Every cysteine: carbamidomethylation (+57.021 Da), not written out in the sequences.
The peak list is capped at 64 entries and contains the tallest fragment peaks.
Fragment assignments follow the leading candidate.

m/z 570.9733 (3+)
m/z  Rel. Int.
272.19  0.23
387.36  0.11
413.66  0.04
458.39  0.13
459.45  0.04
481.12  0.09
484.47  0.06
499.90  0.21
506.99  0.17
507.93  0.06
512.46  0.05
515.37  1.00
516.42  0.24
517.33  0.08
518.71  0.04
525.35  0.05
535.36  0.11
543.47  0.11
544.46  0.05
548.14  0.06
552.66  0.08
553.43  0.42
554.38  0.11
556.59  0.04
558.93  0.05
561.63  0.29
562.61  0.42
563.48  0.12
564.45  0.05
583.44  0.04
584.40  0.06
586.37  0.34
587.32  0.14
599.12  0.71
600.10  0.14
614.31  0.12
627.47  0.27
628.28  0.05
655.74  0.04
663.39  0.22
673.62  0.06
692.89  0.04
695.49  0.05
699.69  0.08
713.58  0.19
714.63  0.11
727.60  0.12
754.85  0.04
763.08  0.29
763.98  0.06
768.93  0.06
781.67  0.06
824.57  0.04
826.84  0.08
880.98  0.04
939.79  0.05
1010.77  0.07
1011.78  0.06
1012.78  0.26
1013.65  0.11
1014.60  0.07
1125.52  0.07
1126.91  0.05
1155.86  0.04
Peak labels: y2 (272.19); y3 (387.36); y4 (458.39); y5 (515.37); y6 (586.37); y7 (699.69); y10²⁺ (499.90); y15²⁺ (727.60); y16²⁺ (763.08); b6 (543.47); b7 (614.31); b8 (713.58); b11 (1012.78); b11²⁺ (506.99); b13²⁺ (599.12); b14²⁺ (627.47); b6-H2O (525.35); b8-H2O (695.49); y4 13C (459.45); y5 13C (516.42); b6 13C (544.46); y6 13C (587.32); b8 13C (714.63); b11 13C (1013.65)
Shortlist:
1. SVADAVAVLDAIAGADPR [0.99]
Calculated mass: 1709.8948 Da; Matched intensity: 59%; Cleavages seen: 11 of 17; Measured neutral mass: 1709.898 Da

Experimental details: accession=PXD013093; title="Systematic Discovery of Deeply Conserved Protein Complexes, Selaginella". The biological source of the sample is Selaginella moellendorffii. Sample conditions: run type: fraction series; material: green tissue; extract: native protein extract, size exclusion chromatography; fraction: SEC fraction 30. Digestion enzyme: trypsin. For these measurements the instrument was Orbitrap Fusion Lumos. MS2 resolution: low (0.5 m/z tolerance).